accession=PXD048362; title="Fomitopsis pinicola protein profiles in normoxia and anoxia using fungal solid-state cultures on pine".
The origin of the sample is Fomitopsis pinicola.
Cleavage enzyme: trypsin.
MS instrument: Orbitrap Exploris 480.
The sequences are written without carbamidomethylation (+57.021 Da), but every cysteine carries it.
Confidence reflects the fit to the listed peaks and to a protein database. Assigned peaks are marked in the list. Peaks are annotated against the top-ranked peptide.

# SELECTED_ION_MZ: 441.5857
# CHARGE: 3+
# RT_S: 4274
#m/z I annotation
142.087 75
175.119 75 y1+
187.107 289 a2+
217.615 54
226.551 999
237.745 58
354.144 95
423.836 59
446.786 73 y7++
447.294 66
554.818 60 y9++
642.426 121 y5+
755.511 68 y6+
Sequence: DVTDHLQLLLR (prob. 0.99)
Precursor error: -0.1 ppm
Source protein: Actin-related protein (DAEQUDRAFT_760667, A0A165UAN2)
Order not shown by the fragments: D1-V2, T3-D4, Q7-L10